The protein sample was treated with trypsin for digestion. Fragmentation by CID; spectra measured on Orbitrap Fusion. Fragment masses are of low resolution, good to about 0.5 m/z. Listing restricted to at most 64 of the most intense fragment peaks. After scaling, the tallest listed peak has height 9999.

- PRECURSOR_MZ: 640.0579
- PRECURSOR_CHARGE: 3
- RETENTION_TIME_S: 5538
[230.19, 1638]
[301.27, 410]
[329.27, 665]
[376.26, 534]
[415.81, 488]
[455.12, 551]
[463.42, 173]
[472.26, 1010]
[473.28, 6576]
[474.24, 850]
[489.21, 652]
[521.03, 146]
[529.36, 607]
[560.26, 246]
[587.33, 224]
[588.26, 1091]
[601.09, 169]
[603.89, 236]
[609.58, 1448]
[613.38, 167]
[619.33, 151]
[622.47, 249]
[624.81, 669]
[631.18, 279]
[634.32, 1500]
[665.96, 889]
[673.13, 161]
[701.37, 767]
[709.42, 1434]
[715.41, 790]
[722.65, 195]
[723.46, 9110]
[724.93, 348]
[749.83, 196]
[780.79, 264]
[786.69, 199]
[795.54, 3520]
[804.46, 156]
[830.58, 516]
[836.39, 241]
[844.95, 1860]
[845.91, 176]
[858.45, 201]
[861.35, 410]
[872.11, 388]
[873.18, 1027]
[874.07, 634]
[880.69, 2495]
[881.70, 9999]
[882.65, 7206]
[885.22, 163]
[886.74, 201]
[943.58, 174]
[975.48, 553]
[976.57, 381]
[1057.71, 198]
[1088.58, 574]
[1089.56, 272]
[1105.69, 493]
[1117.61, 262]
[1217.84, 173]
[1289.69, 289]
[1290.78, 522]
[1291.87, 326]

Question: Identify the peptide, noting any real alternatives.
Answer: [+229.1629]-VC[+57.0215]VLC[+57.0215]NLK[+229.1629]PK[+229.1629]
Probability correct: 99%

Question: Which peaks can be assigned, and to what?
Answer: 301.27 = a1 | 329.27 = b1 | 376.26 = y1 | 415.81 = y3(2+) | 472.26 = y4(2+) | 473.28 = y2 | 474.24 = y2+i | 489.21 = b2 | 529.36 = y5(2+) | 560.26 = a3 | 588.26 = b3 | 609.58 = y6(2+) | 634.32 = precursor-H2O(3+) | 665.96 = y7(2+) | 701.37 = b4 | 715.41 = y8(2+) | 723.46 = b8(2+) | 795.54 = y9(2+) | 830.58 = y3 | 861.35 = b5 | 975.48 = b6 | 976.57 = b6+i | 1057.71 = y5 | 1088.58 = b7 | 1089.56 = b7+i

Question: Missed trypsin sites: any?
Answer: None present.

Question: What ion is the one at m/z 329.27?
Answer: Peak m/z 329.27 -> b1: the first residue (V), charge 1+.

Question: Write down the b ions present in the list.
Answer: b1, b2, b3, b4, b5, b6, b7 and b8.